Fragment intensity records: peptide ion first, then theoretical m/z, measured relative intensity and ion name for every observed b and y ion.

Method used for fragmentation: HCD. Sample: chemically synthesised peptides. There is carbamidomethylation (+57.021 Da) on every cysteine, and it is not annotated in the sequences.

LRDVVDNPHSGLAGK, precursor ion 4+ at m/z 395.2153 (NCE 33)
138.09 | 1 [y3^2]
147.11 | 14 [y1]
193.11 | 6 [b3^2]
204.13 | 20 [y2]
242.65 | 2 [b4^2]
270.19 | 7 [b2]
275.17 | 15 [y3]
335.19 | 26 [y7^2]
383.71 | 46 [y8^2]
385.22 | 100 [b3]
388.26 | 2 [y4]
440.74 | 3 [y9^2]
445.28 | 8 [y5]
484.29 | 97 [b4]
498.25 | 15 [y10^2]
523.77 | 1 [b9^2]
532.31 | 36 [y6]
547.78 | 2 [y11^2]
567.29 | 1 [b10^2]
583.36 | 5 [b5]
595.80 | 1 [b11^2]
669.37 | 17 [y7]
698.38 | 6 [b6]
766.42 | 18 [y8]
812.43 | 2 [b7]
880.46 | 1 [y9]
995.49 | 1 [y10]

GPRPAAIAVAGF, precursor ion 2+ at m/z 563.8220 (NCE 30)
155.08 | 1 [b2]
166.09 | 55 [y1]
223.11 | 48 [y2]
294.14 | 26 [y3]
311.18 | 4 [b3]
332.20 | 9 [b7^2]
367.72 | 76 [b8^2]
393.21 | 5 [y4]
417.25 | 40 [b9^2]
452.77 | 11 [b10^2]
464.25 | 1 [y5]
479.27 | 1 [b5]
481.28 | 4 [b11^2]
550.31 | 10 [b6]
663.39 | 24 [b7]
734.43 | 100 [b8]
833.50 | 67 [b9]
904.54 | 32 [b10]
961.56 | 15 [b11]

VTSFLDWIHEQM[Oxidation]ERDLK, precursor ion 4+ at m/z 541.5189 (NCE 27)
147.11 | 13 [y1]
201.12 | 63 [b2]
260.20 | 58 [y2]
532.76 | 23 [y8^2]
576.95 | 20 [y13^3]
601.29 | 19 [y9^2]
625.97 | 31 [y14^3]
654.98 | 100 [y15^3]
657.83 | 16 [y10^2]
688.67 | 34 [y16^3]
750.87 | 18 [y11^2]
808.38 | 62 [y12^2]
864.92 | 72 [y13^2]
938.46 | 13 [y14^2]

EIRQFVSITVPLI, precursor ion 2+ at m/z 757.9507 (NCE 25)
132.10 | 1 [y1]
245.19 | 5 [y2]
342.24 | 98 [y3]
430.73 | 1 [b7^2]
441.31 | 4 [y4]
487.28 | 1 [b8^2]
537.80 | 8 [b9^2]
542.35 | 1 [y5]
587.33 | 2 [b10^2]
635.86 | 4 [b11^2]
674.36 | 1 [b5]
692.40 | 1 [b12^2]
773.43 | 6 [b6]
860.46 | 2 [b7]
973.55 | 7 [b8]
1074.59 | 8 [b9]
1173.66 | 100 [b10]
1383.80 | 1 [b12]